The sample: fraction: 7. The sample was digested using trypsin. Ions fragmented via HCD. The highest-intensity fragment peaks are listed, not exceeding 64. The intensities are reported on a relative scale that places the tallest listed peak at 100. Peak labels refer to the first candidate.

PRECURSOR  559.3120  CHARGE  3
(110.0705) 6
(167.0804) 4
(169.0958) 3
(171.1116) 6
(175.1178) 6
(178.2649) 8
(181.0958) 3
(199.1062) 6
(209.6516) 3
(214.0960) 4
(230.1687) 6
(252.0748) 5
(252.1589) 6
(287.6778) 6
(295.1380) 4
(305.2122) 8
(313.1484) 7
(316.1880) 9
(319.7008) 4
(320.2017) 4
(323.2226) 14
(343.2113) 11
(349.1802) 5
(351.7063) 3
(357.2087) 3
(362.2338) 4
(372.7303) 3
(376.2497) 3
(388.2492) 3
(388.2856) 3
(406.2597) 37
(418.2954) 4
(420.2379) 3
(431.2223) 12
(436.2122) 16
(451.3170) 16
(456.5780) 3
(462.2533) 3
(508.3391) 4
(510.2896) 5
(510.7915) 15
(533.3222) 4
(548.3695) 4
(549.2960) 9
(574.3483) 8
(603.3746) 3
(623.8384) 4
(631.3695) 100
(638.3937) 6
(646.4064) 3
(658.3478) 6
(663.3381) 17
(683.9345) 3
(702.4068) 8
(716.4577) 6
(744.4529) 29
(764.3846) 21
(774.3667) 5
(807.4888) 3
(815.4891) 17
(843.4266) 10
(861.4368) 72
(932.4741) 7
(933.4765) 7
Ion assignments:
* 631.3695 = b4
* 861.4368 = y8
* 406.2597 = b1
* 744.4529 = b5
* 764.3846 = y7
* 815.4891 = b6
* 663.3381 = y6
* 436.2122 = y4
* 431.2223 = y8++
* 843.4266 = y8-H2O
* 549.2960 = y5
* 305.2122 = cleaved tag
* 574.3483 = b3
* 933.4765 = y9 isotope
* 932.4741 = y9
* 313.1484 = int(PTN)
* 175.1178 = y1
* 171.1116 = int(GL)
* 716.4577 = a5
* 199.1062 = int(PT)
* 349.1802 = y3
* 295.1380 = int(PTN-H2O)
* 169.0958 = int(PA)
* 181.0958 = int(PT-H2O)
* 603.3746 = a4
Best hit: (tmtpro)-TPAGLAPTNLSSSR [high]
Mass error: -5.0 ppm | Intensity explained: 67% | Cleavages seen: 11 of 13 | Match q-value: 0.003 | Neutral mass: 1674.914 Da | Order taken from the database: P2-A3